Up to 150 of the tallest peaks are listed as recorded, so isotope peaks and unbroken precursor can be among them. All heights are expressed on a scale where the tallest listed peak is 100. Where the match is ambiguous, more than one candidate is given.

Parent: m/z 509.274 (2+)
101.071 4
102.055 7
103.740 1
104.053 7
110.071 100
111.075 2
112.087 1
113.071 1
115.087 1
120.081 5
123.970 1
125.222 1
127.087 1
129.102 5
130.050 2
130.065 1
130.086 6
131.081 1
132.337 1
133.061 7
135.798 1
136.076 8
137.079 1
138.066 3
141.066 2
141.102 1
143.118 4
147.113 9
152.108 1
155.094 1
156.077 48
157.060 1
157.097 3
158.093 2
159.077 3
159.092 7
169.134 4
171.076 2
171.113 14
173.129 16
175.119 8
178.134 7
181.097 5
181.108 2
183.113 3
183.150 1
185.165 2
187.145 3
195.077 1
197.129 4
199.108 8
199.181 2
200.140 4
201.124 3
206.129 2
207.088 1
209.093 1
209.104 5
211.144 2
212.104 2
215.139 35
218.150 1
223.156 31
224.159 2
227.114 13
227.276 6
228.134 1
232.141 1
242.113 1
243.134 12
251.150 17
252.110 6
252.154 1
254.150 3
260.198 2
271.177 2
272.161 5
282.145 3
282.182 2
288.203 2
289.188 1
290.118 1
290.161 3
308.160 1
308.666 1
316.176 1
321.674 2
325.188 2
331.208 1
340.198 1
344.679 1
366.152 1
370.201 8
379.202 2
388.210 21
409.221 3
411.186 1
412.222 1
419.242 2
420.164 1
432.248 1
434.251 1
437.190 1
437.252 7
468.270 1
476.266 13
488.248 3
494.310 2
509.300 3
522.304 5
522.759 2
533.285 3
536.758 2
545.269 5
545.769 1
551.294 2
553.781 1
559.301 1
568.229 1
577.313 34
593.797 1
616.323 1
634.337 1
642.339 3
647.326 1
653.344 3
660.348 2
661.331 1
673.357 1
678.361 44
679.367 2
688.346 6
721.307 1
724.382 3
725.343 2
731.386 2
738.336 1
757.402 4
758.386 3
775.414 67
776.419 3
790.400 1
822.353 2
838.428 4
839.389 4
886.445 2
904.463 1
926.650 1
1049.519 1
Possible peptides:
1. LEPTTGMLR - firm, 99%
PTMs: none | Molecular formula: C43H76N12O14S | Calculated mass: 1016.5325 Da | Share of listed intensity explained: 34% | Bond coverage: 8 of 8 | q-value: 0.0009 | Observed mass: 1016.533 Da | Residues whose order the peaks leave open: none
Fragment assignments: y1 +R (175.119), y2 +L (288.203), y3 +M (419.242), y4 +G (476.266), y5 +T (577.313), y6 +T (678.361), y7 +P (775.414), y7^2+ (388.210), y8 +E (904.463), b2 +LE (243.134), y1-NH3 (158.093), y2-NH3 (271.177), y5-H2O (559.301), y6-H2O (660.348), y6-NH3 (661.331), y7-H2O (757.402), y7-NH3 (758.386), y7-H2O^2+ (379.202), y8-H2O (886.445), a2 (215.139), internal TGM (290.118), imm(E) (102.055), imm(M) (104.053), imm(R-NH3) (112.087), y6 isotope (679.367), y7 isotope (776.419)

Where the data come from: Cleavage enzyme: trypsin. For these spectra the fragmentation method was HCD.